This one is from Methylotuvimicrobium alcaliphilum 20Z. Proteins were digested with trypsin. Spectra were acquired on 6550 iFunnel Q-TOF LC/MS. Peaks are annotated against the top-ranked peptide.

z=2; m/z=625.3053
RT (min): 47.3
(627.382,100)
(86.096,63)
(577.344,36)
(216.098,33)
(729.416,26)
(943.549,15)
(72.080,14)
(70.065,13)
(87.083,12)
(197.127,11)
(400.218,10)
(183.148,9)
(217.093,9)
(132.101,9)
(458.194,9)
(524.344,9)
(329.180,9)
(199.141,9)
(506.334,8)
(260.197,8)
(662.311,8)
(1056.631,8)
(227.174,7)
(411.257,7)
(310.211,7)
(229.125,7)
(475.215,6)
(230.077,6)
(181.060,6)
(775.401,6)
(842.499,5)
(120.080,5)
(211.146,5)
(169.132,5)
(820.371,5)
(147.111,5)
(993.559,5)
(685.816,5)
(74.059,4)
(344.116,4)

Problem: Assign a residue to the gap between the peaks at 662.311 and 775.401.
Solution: That is a gap of 113.090, so it matches leucine or isoleucine (L/I) (residue mass 113.084).

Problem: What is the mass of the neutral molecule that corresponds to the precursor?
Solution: Result 1248.596 Da; calc: (m/z − 1.00728) × 2.

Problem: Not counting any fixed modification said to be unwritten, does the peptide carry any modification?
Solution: The answer is no.

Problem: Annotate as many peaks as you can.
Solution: y1 at 132.101 | y4 at 475.215 | b2 at 216.098 | b3 at 329.180 | b4 at 400.218 | b6 at 662.311 | b7 at 775.401 | y4-NH3 at 458.194 | int DNN at 344.116 | imm. L/I at 86.096 | imm. F at 120.080

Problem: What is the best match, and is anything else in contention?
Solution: {"SQLADFIDNNI": "99%"}

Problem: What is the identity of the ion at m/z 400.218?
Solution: m/z 400.218: b4, the first 4 residues (SQLA), charge 1+.

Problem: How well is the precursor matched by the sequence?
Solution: The m/z should be 625.3066 in theory, so the error is -2.1 ppm.

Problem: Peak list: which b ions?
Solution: b2, b3, b4, b6 and b7.